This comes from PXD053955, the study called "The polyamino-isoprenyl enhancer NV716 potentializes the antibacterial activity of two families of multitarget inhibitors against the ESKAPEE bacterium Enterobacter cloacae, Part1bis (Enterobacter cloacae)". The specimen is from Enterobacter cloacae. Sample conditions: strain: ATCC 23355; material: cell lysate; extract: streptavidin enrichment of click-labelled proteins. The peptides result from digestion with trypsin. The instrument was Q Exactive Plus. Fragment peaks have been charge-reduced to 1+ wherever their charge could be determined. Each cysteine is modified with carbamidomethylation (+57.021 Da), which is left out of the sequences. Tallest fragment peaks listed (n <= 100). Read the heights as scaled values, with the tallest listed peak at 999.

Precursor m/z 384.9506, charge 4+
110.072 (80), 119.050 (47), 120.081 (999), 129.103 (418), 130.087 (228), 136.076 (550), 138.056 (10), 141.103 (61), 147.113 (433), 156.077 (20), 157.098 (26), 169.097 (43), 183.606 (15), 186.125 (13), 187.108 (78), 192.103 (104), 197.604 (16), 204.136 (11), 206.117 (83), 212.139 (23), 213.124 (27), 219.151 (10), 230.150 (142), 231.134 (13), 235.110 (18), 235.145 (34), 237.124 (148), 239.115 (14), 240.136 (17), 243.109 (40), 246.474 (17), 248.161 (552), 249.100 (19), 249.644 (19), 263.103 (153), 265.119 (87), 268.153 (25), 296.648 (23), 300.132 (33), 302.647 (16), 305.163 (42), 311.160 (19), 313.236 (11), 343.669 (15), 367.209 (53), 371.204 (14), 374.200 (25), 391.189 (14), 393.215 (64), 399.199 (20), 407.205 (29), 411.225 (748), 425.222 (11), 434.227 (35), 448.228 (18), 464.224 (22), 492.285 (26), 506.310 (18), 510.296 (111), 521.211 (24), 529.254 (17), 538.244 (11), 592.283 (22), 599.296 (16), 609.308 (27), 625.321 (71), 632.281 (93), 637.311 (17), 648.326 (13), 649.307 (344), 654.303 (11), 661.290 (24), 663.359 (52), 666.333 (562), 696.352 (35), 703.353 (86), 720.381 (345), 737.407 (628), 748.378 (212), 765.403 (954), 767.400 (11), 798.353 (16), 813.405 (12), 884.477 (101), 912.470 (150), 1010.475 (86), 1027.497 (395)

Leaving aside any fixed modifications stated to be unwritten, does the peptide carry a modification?
No reportable modification.

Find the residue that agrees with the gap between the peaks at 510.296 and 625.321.
The separation is 115.025, consistent with aspartate (D) at residue mass 115.027.

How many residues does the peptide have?
13 amino acid residues.

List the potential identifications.
KTHNQGVFDVYTK
How sure: 99%

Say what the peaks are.
immonium H at 110.07, immonium F at 120.08, y1-H2O at 129.10, y1-NH3 at 130.09, immonium Y at 136.08, y1 at 147.11, int GV at 157.10, y3-NH3 2+ at 197.60, y3 2+ at 206.12, b2-H2O at 212.14, b2-NH3 at 213.12, b2 at 230.15, y2-NH3 at 231.13, int FD-CO at 235.11, int YT-CO at 237.12, int TH at 239.12, int NQ at 243.11, y2 at 248.16, int FD at 263.10, int YT at 265.12, b5-NH3 2+ at 296.65, int NQG at 300.13, b5 2+ at 305.16, b3 at 367.21, b7-H2O 2+ at 374.20, y3-H2O at 393.22, int NQGV at 399.20, y3 at 411.23, b8-NH3 2+ at 448.23, y4-H2O at 492.29, y4 at 510.30, b5-NH3 at 592.28, b5 at 609.31, y5 at 625.32, b6-H2O at 648.33, b6-NH3 at 649.31, b6 at 666.33, a7 at 737.41, b7-NH3 at 748.38, b7 at 765.40, a8 at 884.48, b8 at 912.47, b9-NH3 at 1010.48, b9 at 1027.50

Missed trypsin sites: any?
1 missed, following K1.

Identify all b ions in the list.
b2, b3, b5, b6, b7, b8 and b9.

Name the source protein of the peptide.
Formate acetyltransferase (WP5S18C02_16880, A0A6S5JQE4), residues 143 to 155; it is shared, with other genes numbering 2.